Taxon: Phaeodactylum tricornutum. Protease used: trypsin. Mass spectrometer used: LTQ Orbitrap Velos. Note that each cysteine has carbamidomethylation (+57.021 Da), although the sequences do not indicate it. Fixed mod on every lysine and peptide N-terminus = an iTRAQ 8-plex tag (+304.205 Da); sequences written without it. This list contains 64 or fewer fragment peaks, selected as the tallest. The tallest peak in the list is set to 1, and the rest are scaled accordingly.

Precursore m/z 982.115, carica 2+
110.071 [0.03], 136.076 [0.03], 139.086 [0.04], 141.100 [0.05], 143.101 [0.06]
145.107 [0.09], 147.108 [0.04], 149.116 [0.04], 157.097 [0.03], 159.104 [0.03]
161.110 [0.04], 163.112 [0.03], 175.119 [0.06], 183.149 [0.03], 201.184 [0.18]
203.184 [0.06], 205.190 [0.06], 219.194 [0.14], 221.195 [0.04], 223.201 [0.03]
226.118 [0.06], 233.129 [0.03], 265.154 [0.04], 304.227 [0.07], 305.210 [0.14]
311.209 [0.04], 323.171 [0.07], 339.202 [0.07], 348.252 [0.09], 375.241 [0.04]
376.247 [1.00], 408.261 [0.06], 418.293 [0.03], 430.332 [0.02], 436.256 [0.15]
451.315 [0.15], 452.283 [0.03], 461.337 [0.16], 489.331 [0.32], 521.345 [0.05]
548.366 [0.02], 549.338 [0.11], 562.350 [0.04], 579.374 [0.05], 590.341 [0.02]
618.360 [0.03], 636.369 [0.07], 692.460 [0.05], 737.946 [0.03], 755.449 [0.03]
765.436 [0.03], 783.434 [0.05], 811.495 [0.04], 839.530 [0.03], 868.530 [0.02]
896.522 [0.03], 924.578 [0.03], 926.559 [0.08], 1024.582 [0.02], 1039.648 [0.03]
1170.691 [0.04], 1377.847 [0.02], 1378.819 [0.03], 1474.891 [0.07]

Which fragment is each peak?
* 226.118 = int PGA
* 305.210 = tag ion
* 323.171 = int PPGA
* 339.202 = int PGAL
* 348.252 = a1
* 376.247 = b1
* 436.256 = int PPGAL
* 451.315 = y1
* 452.283 = int PGALI
* 461.337 = a2
* 489.331 = b2
* 549.338 = int PPGALI
* 562.350 = y2-NH3
* 579.374 = y2
* 692.460 = y3
* 737.946 = y11(2+)
* 811.495 = b6
* 839.530 = y4
* 924.578 = b7
* 926.559 = y5
* 1039.648 = y6
* 1377.847 = y10
* 1474.891 = y11

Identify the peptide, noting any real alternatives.
ALPPGALISFLQK
Confidence in the match: 99%

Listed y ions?
y1, y2, y3, y4, y5, y6, y10 and y11.